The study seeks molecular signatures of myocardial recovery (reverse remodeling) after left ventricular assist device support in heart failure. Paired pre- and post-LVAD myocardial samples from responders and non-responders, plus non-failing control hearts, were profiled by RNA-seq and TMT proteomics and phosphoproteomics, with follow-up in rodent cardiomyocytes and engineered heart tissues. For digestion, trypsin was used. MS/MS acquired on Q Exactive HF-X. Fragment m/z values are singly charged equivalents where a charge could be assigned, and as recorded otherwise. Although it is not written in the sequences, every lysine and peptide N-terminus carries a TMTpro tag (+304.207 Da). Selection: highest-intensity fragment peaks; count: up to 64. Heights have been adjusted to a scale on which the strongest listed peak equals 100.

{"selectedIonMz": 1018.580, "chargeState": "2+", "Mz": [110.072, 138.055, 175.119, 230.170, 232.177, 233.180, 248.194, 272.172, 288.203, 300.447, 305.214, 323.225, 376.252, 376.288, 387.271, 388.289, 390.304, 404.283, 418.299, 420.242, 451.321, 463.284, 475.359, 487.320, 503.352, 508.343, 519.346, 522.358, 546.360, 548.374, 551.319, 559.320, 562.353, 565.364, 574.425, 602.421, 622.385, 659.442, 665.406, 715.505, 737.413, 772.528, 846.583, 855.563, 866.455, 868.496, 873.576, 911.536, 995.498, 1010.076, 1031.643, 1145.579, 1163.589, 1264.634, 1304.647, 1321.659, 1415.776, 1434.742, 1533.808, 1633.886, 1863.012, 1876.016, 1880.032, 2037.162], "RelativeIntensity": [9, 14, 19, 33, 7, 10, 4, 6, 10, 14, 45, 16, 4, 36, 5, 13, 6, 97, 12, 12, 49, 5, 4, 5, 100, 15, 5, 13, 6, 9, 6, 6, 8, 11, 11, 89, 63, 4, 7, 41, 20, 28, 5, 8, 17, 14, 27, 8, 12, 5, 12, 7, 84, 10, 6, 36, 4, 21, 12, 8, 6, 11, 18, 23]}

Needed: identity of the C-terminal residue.
That is lysine (K).

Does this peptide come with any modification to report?
Negative.

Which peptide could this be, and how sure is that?
1. VVVLGTPAEEDGGGK [0.99]

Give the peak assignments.
451.321 -> y1+; 508.343 -> y2+; 565.364 -> y3+; 622.385 -> y4+; 737.413 -> y5+; 866.455 -> y6+; 995.498 -> y7+; 1163.589 -> y9+; 1264.634 -> y10+; 1321.659 -> y11+; 1434.742 -> y12+; 1533.808 -> y13+; 404.283 -> b1+; 503.352 -> b2+; 602.421 -> b3+; 715.505 -> b4+; 772.528 -> b5+; 873.576 -> b6+; 1145.579 -> y9-H2O+; 855.563 -> b6-H2O+; 376.288 -> a1+; 475.359 -> a2+; 574.425 -> a3+; 1010.076 -> p-NH3++; 305.214 -> intact tag

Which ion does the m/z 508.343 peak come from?
You are looking at y2+ at m/z 508.343, which corresponds to the last 2 residues (GK), charge 1+.